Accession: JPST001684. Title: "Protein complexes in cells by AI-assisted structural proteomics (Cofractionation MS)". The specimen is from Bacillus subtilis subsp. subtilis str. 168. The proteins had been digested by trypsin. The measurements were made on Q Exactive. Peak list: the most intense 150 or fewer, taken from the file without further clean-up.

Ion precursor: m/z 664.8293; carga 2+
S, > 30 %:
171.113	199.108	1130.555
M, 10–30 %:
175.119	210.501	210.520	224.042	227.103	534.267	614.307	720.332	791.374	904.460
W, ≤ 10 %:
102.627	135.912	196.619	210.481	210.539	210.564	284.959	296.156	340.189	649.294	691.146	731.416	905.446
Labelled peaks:
175.12  y1 +R
534.27  y4 +IMD
649.29  y5 +D
720.33  y6 +A
791.37  y7 +A
904.46  y8 +L
1130.56  y10 +PE
614.31  y11^2 +P
199.11  b2 +TP
171.11  a2
227.10  internal PE
340.19  internal PEL
Proposed sequence: TPPELAADIMDR
Probability correct: 99%
Alternative assignments: none
Calculated mass: 1327.6442 Da
Share of listed intensity explained: 76%
Bonds covered: 8 of 11
Protein match: Cell shape-determining protein MreB (mreB, Q01465)
Species: Bacillus subtilis
Observed mass: 1327.644 Da
Stretches of unproven order: P3-E4, I9-D11